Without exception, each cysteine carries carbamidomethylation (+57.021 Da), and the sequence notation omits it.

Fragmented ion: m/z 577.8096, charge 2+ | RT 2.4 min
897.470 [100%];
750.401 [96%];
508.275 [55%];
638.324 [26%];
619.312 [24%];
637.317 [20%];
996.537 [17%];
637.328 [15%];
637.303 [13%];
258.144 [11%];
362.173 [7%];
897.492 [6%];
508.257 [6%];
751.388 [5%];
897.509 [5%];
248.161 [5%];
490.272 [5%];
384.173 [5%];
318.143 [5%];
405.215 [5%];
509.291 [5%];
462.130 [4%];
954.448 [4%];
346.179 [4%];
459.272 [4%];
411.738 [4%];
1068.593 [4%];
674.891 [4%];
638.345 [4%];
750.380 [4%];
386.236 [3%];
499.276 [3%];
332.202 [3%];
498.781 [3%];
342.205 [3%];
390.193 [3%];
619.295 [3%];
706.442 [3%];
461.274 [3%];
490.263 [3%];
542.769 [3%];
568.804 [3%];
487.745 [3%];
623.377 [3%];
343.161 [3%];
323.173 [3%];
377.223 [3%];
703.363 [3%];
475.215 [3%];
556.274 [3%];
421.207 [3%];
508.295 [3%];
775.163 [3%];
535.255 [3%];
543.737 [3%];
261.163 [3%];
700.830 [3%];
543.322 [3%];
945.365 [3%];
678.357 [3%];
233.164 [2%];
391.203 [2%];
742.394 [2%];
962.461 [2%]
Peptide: SAVFIEPYTK (confidence 0.99)
Modified residues: none
Precursor error: +2.4 ppm
Share of listed intensity explained: 60%
Cleavages seen: 6 of 9
Measured neutral mass: 1153.605 Da
Annotated peaks:
897.470 [100%] [y7+];
750.401 [96%] [y6+];
508.275 [55%] [y4+];
638.324 [26%] [n/a];
619.312 [24%] [y5-H2O+];
637.317 [20%] [y5+];
996.537 [17%] [y8+];
637.328 [15%] [n/a];
637.303 [13%] [n/a];
258.144 [11%] [b3+];
362.173 [7%] [int PYT];
897.492 [6%] [n/a];
508.257 [6%] [n/a];
751.388 [5%] [n/a];
897.509 [5%] [n/a];
248.161 [5%] [y2+];
490.272 [5%] [n/a];
384.173 [5%] [n/a];
318.143 [5%] [n/a];
405.215 [5%] [b4+];
509.291 [5%] [n/a];
462.130 [4%] [n/a];
954.448 [4%] [n/a];
346.179 [4%] [n/a];
459.272 [4%] [n/a];
411.738 [4%] [n/a];
1068.593 [4%] [n/a];
674.891 [4%] [n/a];
638.345 [4%] [n/a];
750.380 [4%] [n/a];
386.236 [3%] [n/a];
499.276 [3%] [n/a];
332.202 [3%] [n/a];
498.781 [3%] [n/a];
342.205 [3%] [n/a];
390.193 [3%] [n/a];
619.295 [3%] [n/a];
706.442 [3%] [n/a];
461.274 [3%] [n/a];
490.263 [3%] [y4-H2O+];
542.769 [3%] [n/a];
568.804 [3%] [precursor-H2O++];
487.745 [3%] [n/a];
623.377 [3%] [n/a];
343.161 [3%] [n/a];
323.173 [3%] [n/a];
377.223 [3%] [n/a];
703.363 [3%] [n/a];
475.215 [3%] [n/a];
556.274 [3%] [n/a];
421.207 [3%] [n/a];
508.295 [3%] [n/a];
775.163 [3%] [n/a];
535.255 [3%] [n/a];
543.737 [3%] [n/a];
261.163 [3%] [n/a];
700.830 [3%] [n/a];
543.322 [3%] [n/a];
945.365 [3%] [n/a];
678.357 [3%] [n/a];
233.164 [2%] [n/a];
391.203 [2%] [n/a];
742.394 [2%] [n/a];
962.461 [2%] [n/a]

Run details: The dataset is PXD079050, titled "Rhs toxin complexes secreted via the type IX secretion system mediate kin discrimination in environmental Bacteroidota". Biological source: Chryseobacterium nematophagum. Conditions of this sample: material: culture supernatant (secreted proteins); genotype: wild type; time: overnight culture; extract: TCA precipitation. Protease: trypsin. Instrument for these spectra: timsTOF HT.